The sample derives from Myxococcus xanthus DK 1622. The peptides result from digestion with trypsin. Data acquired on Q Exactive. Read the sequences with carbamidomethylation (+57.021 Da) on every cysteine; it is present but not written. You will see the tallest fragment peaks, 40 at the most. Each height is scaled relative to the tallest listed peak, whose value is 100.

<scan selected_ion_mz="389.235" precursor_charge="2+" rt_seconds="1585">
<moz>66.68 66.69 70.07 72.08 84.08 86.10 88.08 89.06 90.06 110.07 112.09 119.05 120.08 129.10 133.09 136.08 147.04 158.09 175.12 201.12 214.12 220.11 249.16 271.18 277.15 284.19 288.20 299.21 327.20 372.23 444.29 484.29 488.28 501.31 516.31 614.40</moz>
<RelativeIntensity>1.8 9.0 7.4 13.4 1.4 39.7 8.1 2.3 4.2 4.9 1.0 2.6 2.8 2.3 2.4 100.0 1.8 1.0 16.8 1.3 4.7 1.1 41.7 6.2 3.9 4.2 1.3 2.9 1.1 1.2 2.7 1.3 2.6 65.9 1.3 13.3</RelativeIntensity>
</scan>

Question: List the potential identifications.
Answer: YLGGVIR, probability 99%

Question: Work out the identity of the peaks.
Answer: 72.08 [immonium V]; 86.10 [immonium L/I]; 112.09 [immonium R-NH3]; 136.08 [immonium Y]; 158.09 [y1-NH3]; 175.12 [y1]; 214.12 [internal GGV]; 249.16 [a2]; 271.18 [y2-NH3]; 277.15 [b2]; 288.20 [y2]; 327.20 [internal LGGV]; 444.29 [y4]; 484.29 [y5-NH3]; 501.31 [y5]; 614.40 [y6]